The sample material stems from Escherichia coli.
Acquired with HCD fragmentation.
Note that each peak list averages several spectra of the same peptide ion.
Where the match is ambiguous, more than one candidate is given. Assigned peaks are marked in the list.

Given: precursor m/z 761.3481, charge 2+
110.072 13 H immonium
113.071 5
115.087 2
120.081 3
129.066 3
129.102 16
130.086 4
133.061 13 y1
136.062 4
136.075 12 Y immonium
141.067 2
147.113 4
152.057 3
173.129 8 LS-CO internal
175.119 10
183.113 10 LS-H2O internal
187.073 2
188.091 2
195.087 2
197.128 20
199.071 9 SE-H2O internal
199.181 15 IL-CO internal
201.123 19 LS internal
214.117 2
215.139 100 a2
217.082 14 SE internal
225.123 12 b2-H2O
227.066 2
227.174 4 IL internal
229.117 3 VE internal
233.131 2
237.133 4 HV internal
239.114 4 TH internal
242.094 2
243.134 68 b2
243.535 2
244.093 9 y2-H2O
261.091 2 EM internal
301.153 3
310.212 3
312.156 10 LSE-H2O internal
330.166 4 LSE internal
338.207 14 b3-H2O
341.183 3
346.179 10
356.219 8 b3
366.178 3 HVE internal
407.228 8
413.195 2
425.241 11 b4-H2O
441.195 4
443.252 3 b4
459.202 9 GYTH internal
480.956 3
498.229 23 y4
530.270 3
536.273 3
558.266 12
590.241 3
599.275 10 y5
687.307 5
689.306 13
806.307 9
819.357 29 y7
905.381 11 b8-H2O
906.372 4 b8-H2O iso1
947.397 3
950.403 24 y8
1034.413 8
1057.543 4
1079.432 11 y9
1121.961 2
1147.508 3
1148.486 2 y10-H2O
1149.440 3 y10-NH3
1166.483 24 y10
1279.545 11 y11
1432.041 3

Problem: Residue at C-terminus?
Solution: Asparagine, N.

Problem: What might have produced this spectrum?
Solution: EILSEMGYTHVEN, 99%

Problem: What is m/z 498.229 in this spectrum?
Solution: What appears at m/z 498.229 is y4, namely the last 4 residues (HVEN), charge 1+.

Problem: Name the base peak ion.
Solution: Peak m/z 215.139 -> a2: the first 2 residues (EI), charge 1+, minus CO.

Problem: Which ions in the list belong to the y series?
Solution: y1, y4, y5, y7, y8, y9, y10 and y11.

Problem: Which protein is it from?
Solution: Thiosulfate sulfurtransferase PspE (pspE, P23857), residues 78 to 90.